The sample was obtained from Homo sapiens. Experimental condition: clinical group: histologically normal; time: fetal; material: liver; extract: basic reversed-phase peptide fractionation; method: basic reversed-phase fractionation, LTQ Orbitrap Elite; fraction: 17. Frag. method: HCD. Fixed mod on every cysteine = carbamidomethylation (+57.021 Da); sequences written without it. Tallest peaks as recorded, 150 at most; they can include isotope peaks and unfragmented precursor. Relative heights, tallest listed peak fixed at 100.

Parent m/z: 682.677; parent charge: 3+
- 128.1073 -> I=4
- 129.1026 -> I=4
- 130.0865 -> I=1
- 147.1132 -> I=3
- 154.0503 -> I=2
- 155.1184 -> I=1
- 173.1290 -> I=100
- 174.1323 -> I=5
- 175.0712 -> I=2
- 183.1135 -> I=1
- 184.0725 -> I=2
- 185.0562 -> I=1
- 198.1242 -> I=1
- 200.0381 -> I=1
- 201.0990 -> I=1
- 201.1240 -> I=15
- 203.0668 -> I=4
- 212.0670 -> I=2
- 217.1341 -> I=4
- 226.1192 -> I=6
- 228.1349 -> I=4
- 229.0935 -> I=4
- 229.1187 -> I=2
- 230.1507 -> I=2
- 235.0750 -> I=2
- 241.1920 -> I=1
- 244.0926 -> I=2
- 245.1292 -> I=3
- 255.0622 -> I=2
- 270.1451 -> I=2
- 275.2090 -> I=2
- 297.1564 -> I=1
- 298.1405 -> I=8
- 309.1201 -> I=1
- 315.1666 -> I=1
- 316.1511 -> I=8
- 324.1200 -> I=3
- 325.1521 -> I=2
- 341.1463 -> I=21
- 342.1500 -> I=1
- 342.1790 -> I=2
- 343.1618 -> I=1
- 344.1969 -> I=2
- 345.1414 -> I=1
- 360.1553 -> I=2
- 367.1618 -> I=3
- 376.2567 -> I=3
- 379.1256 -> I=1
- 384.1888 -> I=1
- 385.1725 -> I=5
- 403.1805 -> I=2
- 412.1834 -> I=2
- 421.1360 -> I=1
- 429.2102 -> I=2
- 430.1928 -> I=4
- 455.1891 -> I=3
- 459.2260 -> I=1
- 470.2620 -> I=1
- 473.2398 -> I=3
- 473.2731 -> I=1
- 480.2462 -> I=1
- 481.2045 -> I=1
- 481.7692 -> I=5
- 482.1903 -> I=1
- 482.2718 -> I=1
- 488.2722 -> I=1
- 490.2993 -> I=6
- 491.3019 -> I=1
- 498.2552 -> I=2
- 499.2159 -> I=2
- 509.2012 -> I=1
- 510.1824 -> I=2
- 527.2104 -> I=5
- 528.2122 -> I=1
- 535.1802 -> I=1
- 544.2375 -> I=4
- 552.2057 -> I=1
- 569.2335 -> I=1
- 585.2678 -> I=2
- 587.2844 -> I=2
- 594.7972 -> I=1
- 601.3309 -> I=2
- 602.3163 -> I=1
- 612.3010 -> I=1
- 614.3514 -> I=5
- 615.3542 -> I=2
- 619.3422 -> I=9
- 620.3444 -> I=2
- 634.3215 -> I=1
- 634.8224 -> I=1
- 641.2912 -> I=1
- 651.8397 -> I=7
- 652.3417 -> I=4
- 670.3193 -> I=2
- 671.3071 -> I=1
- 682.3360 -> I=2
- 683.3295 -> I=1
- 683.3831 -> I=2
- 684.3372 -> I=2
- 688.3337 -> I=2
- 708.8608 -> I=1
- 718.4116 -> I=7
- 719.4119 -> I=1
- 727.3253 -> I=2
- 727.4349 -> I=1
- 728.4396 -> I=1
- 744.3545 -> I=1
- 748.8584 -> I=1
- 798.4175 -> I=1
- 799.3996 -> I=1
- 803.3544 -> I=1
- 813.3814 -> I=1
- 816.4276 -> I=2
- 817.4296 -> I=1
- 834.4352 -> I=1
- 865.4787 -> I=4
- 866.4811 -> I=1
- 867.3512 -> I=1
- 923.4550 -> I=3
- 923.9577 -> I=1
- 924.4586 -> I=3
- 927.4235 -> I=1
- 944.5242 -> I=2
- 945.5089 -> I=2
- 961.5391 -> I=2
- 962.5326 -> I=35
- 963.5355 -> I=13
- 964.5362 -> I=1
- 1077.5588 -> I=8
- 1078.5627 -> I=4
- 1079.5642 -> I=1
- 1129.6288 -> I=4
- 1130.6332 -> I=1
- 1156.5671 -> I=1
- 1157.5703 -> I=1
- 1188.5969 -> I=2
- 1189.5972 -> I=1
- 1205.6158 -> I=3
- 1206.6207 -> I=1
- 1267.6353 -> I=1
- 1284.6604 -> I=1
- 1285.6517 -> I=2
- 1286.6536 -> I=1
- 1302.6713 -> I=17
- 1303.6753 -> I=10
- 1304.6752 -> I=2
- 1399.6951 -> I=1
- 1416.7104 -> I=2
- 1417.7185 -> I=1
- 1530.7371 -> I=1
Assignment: SIDSLNNPQDPFVENTKK, probability 0.99
Modifications: none
Molecular formula: C88H140N24O32
Theoretical neutral mass: 2045.0065 Da
Explained intensity: 81%
Residues whose order the peaks leave open: S1-I2, L5-N6
Peaks accounted for: 173.1290 a2; 962.5326 y8; 341.1463 int. PQD; 1302.6713 y11; 201.1240 b2; 963.5355 y8+i; 1303.6753 y11+i; 619.3422 y5; 1077.5588 y9; 298.1405 b3-H2O; 316.1511 b3; 718.4116 y6; 651.8397 y11^2; 226.1192 int. PQ; 490.2993 y4; 174.1323 a2+i; 385.1725 b4-H2O; 481.7692 y8^2; 229.0935 int. NN; 652.3417 y11^2+i; 129.1026 y1-H2O; 865.4787 y7; 1078.5627 y9+i; 430.1928 int. DSLN; 228.1349 int. LN; 217.1341 int. PF-CO; 203.0668 int. DS; 147.1132 y1; 245.1292 int. PF; 923.4550 y16^2; 473.2398 int. PFVE; 455.1891 int. NPQD; 376.2567 y3; 1205.6158 y10; 344.1969 int. PFV; 944.5242 y8-H2O; 403.1805 b4; 244.0926 int. QD; 601.3309 y5-H2O; 275.2090 y2; 1285.6517 y11-NH3; 945.5089 y8-NH3; 1304.6752 y11+2i; 342.1790 int. LNN; 1416.7104 y12; 230.1507 int. TK; 587.2844 int. PFVEN; 229.1187 int. ID; 498.2552 b5-H2O; 175.0712 int. DS-CO; 429.2102 int. SLNN; 325.1521 int. VEN-H2O; 1188.5969 y10-NH3; 684.3372 int. PQDPFV; 688.3337 int. PFVENT; 360.1553 int. DPF; 727.3253 b7-NH3; 620.3444 y5+i; 585.2678 int. PQDPF; 342.1500 int. PQD+i; 130.0865 y1-NH3; 744.3545 b7; 1284.6604 y11-H2O; 964.5362 y8+2i; 923.9577 y16^2+i; 708.8608 y12^2; 201.0990 int. NN-CO; 719.4119 y6+i; 198.1242 int. PQ-CO; 1417.7185 y12+i; 866.4811 y7+i; 183.1135 b2-H2O; 1206.6207 y10+i; 315.1666 int. SLN; 1399.6951 y12-NH3; 185.0562 int. DS-H2O; 473.2731 y4-NH3; 612.3010 b6-H2O; 602.3163 y5-NH3; 1189.5972 y10-NH3+i; 459.2260 int. DPFV; 1286.6536 y11-NH3+i; 343.1618 int. VEN; 1079.5642 y9+2i; 345.1414 int. ENT; 297.1564 int. SLN-H2O; 491.3019 y4+i; 482.2718 y8^2+i; 594.7972 y10-NH3^2